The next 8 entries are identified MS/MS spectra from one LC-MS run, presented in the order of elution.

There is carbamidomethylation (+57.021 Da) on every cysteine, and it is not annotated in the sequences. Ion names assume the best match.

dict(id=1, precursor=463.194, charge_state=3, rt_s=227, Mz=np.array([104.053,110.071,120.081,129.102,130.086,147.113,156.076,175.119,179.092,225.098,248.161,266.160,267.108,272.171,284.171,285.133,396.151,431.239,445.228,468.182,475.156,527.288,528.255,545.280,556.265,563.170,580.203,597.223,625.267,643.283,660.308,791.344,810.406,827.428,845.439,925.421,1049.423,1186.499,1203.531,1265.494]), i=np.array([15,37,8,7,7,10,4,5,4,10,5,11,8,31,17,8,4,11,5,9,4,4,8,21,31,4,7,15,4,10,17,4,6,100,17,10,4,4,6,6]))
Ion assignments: 147.113 y1 +K; 284.171 y2 +H; 431.239 y3 +F; 545.280 y4 +N; 660.308 y5 +D; 791.344 y6 +M; 1049.423 y8 +EE; 1186.499 y9 +H; 468.182 b4; 597.223 b5 +E; 129.102 y1-H2O; 130.086 y1-NH3; 266.160 y2-H2O; 528.255 y4-NH3; 643.283 y5-NH3; 580.203 b5-NH3; 225.098 int(SH); 267.108 int(HE); 285.133 int(FH); 396.151 int(HEE); 104.053 Imm-M; 110.071 Imm-H; 120.081 Imm-F
Top hit: NSHEEMDNFHK, 0.99

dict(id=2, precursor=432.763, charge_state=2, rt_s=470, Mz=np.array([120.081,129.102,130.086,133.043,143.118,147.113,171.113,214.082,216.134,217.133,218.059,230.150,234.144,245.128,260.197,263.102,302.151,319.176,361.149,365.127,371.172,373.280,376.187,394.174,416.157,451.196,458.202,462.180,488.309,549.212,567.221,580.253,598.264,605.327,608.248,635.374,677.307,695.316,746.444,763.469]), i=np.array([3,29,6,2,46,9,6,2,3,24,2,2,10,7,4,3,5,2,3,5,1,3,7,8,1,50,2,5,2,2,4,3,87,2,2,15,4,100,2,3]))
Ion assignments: 147.113 y1 +K; 260.197 y2 +L; 373.280 y3 +L; 488.309 y4 +D; 635.374 y5 +F; 763.469 y6 +K; 230.150 b2 +TK; 605.327 b5 +FDL; 129.102 y1-H2O; 130.086 y1-NH3; 746.444 y6-NH3; 120.081 Imm-F
Top hit: TKFDLLK, 0.90

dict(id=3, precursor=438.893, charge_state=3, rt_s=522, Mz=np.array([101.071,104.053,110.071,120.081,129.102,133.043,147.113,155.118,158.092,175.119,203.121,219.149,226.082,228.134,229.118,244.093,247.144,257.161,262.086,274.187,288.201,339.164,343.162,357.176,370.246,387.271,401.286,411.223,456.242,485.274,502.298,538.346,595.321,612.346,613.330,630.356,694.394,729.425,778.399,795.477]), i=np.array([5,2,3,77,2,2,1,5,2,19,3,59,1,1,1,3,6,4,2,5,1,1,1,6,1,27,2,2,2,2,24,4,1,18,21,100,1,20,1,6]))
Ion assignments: 175.119 y1 +R; 288.201 y2 +L; 401.286 y3 +I; 538.346 y4 +H; 795.477 y7 +GSL; 158.092 y1-NH3; 203.121 a2; 104.053 Imm-M; 110.071 Imm-H; 133.043 Imm-C(cam)
Top hit: VMCEGSLHILR, 0.90

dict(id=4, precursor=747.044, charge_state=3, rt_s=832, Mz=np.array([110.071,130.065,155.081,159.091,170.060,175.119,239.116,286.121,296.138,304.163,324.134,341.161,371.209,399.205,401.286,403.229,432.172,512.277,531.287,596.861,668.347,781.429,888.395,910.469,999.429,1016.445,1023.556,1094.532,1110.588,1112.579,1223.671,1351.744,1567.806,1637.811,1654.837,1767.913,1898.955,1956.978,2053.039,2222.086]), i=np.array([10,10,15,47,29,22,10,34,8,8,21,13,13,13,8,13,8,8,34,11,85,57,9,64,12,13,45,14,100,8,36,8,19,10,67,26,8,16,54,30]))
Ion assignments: 175.119 y1 +R; 304.163 y2 +E; 403.229 y3 +V; 531.287 y4 +Q; 668.347 y5 +H; 781.429 y6 +L; 910.469 y7 +E; 1023.556 y8 +L; 512.277 y8 2+; 1110.588 y9 +S; 1223.671 y10 +L; 1351.744 y11 +Q; 1567.806 y13 +SE; 1654.837 y14 +S; 1767.913 y15 +I; 1898.955 y16 +M; 2053.039 y18 +PG; 341.161 b3 +WPG; 888.395 b8; 1016.445 b9 +Q; 1637.811 y14-NH3; 999.429 b9-NH3; 155.081 int(PG); 286.121 int(PGM); 399.205 int(PGMI); 432.172 int(SSEQ); 110.071 Imm-H; 159.091 Imm-W
Top hit: WPGMISSEQLSLELHQVER, 0.99

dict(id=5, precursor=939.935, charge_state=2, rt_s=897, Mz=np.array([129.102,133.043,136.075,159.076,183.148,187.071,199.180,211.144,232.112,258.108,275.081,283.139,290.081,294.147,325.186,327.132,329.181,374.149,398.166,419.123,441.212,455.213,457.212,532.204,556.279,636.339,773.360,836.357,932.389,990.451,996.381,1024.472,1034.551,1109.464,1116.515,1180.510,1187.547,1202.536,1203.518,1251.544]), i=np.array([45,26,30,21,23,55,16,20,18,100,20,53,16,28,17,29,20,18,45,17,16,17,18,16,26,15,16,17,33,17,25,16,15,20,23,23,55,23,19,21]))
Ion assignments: 294.147 y2 +M(ox)K; 457.212 y3 +Y; 836.357 y6 +SEY; 996.381 y7 +C; 1109.464 y8 +L; 1180.510 y9 +A; 1251.544 y10 +A; 187.071 b2 +DA; 258.108 b3 +A; 129.102 y1-H2O; 556.279 y4-CH4SO; 1187.547 y10-CH4SO; 159.076 a2; 329.181 int(AAVS); 133.043 Imm-C(cam); 136.075 Imm-Y
Top hit: DAAVSALAALCSEYYM(ox)K, 0.99

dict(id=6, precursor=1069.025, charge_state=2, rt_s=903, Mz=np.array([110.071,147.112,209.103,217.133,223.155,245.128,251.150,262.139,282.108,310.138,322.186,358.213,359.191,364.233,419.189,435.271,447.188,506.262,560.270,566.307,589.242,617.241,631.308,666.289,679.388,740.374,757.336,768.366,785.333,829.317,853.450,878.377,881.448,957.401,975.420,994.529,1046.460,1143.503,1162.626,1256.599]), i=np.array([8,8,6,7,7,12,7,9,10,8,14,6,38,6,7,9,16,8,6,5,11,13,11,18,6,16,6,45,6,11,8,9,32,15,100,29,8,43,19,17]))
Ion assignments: 147.112 y1 +K; 262.139 y2 +D; 359.191 y3 +P; 506.262 y4 +F; 666.289 y5 +C; 878.377 y7 +PD; 975.420 y8 +P; 1046.460 y9 +A; 1143.503 y10 +P; 1256.599 y11 +L; 447.188 b4; 560.270 b5 +I; 631.308 b6 +A; 768.366 b7 +H; 881.448 b8 +I; 994.529 b9 +L; 1162.626 b11 +PA; 957.401 y8-H2O; 282.108 b3-H2O; 419.189 a4; 740.374 a7; 853.450 a8; 209.103 int(AH); 217.133 int(PF-CO); 223.155 int(HI-CO); 245.128 int(PF); 251.150 int(HI); 310.138 int(PPD); 322.186 int(IAH); 358.213 int(PFI); 364.233 int(HIL); 435.271 int(IAHI); 566.307 int(PFIAH); 617.241 int(PPDCF); 679.388 int(PFIAHI); 110.071 Imm-H
Top hit: DSPFIAHILPAPPDCFPDK, 0.99

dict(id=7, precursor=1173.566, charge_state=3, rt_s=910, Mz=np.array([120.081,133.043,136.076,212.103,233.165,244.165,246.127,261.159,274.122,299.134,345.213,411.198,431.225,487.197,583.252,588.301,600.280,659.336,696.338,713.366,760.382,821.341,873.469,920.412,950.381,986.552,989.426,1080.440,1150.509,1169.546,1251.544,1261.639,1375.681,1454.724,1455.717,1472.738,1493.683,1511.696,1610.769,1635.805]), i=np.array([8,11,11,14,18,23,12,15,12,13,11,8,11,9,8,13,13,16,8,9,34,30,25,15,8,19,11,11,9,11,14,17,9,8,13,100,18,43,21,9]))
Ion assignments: 244.165 y2 +PK; 345.213 y3 +T; 588.301 y5 +NE; 659.336 y6 +A; 760.382 y7 +T; 873.469 y8 +L; 986.552 y9 +L; 1261.639 y12 +SGM; 1375.681 y13 +N; 1472.738 y14 +P; 1635.805 y15 +Y; 261.159 b2 +IF; 1169.546 b10; 1511.696 b13 +LND; 1610.769 b14 +V; 1454.724 y14-H2O; 1455.717 y14-NH3; 431.225 b4-H2O; 1493.683 b13-H2O; 233.165 a2; 212.103 int(PN); 246.127 int(CL-CO); 274.122 int(CL); 299.134 int(PNS); 487.197 int(PNSGM); 600.280 int(PNSGML); 120.081 Imm-F; 133.043 Imm-C(cam); 136.076 Imm-Y
Top hit: IFTSLEPEHDLNDVCLYPNSGMLLTANETPK, 0.99

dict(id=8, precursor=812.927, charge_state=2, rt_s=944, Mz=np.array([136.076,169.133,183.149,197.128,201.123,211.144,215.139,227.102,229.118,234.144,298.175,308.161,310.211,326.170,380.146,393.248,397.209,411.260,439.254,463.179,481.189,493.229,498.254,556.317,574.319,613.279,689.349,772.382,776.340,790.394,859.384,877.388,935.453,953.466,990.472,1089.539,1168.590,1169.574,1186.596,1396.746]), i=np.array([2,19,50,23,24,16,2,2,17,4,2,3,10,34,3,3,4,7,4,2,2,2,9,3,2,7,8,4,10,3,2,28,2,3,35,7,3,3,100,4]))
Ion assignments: 234.144 y2 +SK; 397.209 y3 +Y; 498.254 y4 +T; 613.279 y5 +D; 776.340 y6 +Y; 877.388 y7 +T; 990.472 y8 +I; 1089.539 y9 +V; 1186.596 y10 +P; 1396.746 y12 +PI; 229.118 b2 +DL; 326.170 b3 +P; 439.254 b4 +I; 859.384 y7-H2O; 1168.590 y10-H2O; 1169.574 y10-NH3; 308.161 b3-H2O; 201.123 a2; 298.175 a3; 411.260 a4; 169.133 int(PV-CO); 183.149 int(LP-CO); 197.128 int(PV); 211.144 int(LP); 215.139 int(IT); 310.211 int(IPV); 380.146 int(TYD); 481.189 int(TYDT); 493.229 int(ITYD); 574.319 int(PVITY); 689.349 int(PVITYD); 136.076 Imm-Y
Top hit: DLPIPVITYDTYSK, 0.99

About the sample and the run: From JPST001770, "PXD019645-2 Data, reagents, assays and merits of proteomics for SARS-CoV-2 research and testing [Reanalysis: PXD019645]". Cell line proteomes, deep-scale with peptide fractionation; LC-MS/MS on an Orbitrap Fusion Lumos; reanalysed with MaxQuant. The peptides result from digestion with trypsin. For these measurements the instrument was Orbitrap Fusion Lumos.